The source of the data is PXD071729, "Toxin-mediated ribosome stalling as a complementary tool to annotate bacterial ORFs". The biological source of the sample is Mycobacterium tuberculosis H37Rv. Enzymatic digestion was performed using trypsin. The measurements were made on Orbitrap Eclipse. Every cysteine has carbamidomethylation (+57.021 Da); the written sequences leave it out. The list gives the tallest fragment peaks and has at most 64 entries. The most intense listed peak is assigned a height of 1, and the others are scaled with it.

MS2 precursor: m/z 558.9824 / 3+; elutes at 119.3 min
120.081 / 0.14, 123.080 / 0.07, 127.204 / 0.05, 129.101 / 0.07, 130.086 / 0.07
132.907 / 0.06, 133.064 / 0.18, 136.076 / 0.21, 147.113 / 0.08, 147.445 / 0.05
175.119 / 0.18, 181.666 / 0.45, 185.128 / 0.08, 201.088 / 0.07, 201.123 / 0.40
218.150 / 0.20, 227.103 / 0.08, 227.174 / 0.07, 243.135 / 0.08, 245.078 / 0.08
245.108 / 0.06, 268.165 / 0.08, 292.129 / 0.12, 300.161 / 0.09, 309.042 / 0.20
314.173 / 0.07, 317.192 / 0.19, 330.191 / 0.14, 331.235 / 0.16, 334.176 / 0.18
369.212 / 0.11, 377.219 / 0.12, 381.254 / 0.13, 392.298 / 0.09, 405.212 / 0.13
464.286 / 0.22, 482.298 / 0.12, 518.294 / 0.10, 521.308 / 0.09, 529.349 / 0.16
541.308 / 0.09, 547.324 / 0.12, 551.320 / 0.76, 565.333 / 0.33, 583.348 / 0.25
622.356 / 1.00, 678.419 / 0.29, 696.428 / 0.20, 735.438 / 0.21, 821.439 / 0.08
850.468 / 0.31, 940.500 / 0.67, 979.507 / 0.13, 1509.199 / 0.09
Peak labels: y1 147.113, y2 218.150, y3 331.235, y5 551.320, y6 622.356, y7 735.438, y8 850.468, y9 979.507, b4 369.212, b5 482.298, b6 583.348, b7 696.428, b9 940.500, y1-18 129.101, y1-17 130.086, y2-17 201.123, b5-18 464.286, b6-18 565.333, b7-18 678.419, LA internal 185.128, LL internal 227.174, IE internal 243.135, ED internal 245.078, PGL internal 268.165, AGY internal 292.129, GYL internal 334.176, LAGY internal 405.212, imm Y 136.076
Peptide call: TPGLLTIEDLAGYLAK
Reliability: high, 98%
Lower-ranked matches: none
Modified residues: none; Formula: C77H127N17O24; Calculated monoisotopic mass: 1673.9240 Da; Bond coverage: 11 of 15; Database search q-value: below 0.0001; Source protein: Probable gamma-glutamyltranspeptidase GgtB (Gamma-glutamyltransferase) (Glutamyl transpeptidase) (ggtB, P71750); Precursor neutral mass: 1673.925 Da; Stretches of unproven order: T1-L4, G12-Y13